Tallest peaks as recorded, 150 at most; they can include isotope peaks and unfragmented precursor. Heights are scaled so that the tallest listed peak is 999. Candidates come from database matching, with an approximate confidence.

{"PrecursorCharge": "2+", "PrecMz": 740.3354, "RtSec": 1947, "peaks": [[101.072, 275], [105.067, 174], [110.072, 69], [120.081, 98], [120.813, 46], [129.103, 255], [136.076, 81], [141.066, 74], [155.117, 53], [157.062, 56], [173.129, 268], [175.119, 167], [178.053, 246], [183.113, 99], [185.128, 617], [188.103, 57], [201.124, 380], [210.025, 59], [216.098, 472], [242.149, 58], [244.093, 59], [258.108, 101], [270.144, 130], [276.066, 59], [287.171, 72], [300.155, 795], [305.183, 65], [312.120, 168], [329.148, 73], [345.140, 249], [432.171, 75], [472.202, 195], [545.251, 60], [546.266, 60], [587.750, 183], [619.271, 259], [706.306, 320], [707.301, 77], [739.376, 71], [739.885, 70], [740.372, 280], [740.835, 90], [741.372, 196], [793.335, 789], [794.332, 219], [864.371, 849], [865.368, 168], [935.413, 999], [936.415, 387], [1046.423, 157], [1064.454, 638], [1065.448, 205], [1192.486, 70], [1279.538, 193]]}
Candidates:
#1 LSSQEAASSFGDDR(+10) [confident]
Elemental formula: C53[13C]6H92N14[15N]4O26
Theoretical neutral mass: 1478.6513 Da
Mass error: +3.4 ppm
Bonds covered: 10 of 13
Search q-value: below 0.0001
Residues the ladder does not order: L1-S2, S3-Q4, G11-D12
Fragment annotation: 101.07 immonium Q, 120.08 immonium F, 173.13 a2, 183.11 b2-18, 185.13 y1, 188.10 internal SQ-28, 201.12 b2, 216.10 internal SQ, 258.11 internal QE, 270.14 b3-18, 300.16 y2, 329.15 internal QEA, 345.14 internal SQE, 432.17 internal SSQE, 472.20 y4, 545.25 b5, 587.75 y11-18^2, 619.27 y5, 706.31 y6, 793.34 y7, 794.33 y7 iso1, 864.37 y8, 865.37 y8 iso1, 935.41 y9, 936.42 y9 iso1, 1064.45 y10, 1279.54 y12

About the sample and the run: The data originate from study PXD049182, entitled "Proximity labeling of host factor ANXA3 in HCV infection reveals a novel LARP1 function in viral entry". Recorded for this sample: organism: Homo sapiens; hepatitis C virus; strain: Huh7.5; material: cell lysate streptavidin pull-down; extract: biotinylated proteins, streptavidin enrichment, in-gel trypsin digest. The proteins had been digested by trypsin. Data were collected with HCD fragmentation on Q Exactive.